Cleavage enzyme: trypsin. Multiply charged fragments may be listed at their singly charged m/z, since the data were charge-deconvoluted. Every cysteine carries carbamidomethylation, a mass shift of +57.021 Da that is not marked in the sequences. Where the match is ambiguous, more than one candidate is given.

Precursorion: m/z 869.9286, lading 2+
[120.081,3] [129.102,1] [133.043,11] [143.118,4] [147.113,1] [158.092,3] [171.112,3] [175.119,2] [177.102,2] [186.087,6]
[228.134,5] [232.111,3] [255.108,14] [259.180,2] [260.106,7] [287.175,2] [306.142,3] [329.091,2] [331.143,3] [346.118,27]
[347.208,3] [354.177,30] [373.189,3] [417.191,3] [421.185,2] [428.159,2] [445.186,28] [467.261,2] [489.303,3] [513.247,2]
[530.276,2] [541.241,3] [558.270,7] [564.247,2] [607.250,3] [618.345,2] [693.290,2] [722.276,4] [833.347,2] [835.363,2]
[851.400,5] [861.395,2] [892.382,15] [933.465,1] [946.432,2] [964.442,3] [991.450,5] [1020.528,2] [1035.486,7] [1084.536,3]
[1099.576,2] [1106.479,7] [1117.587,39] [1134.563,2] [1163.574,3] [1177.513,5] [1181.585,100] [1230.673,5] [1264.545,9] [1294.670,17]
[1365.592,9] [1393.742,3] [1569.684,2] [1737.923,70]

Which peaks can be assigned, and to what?
m/z 129.102: y1-H2O
m/z 133.043: Imm-C(cam)
m/z 147.113: y1
m/z 158.092: a2
m/z 186.087: b2
m/z 329.091: b3-NH3
m/z 331.143: int(ACV)
m/z 346.118: b3
m/z 373.189: int(CVI)
m/z 417.191: a4
m/z 428.159: b4-NH3
m/z 445.186: b4
m/z 489.303: y5
m/z 530.276: a5
m/z 541.241: b5-NH3
m/z 558.270: b5
m/z 564.247: int(PGYM(ox)V)
m/z 618.345: y6
m/z 693.290: int(PGYM(ox)VE)
m/z 1084.536: y10
m/z 1117.587: y11-CH4SO
m/z 1163.574: y11-H2O
m/z 1181.585: y11
m/z 1230.673: y12-CH4SO
m/z 1294.670: y12
m/z 1393.742: y13

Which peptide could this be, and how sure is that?
* NACVIPGYM(ox)VEGTLAK 99%

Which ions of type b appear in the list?
b2, b3, b4 and b5.

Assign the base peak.
Assignment for m/z 1181.585: y11, i.e. the last 11 residues (PGYMVEGTLAK), charge 1+.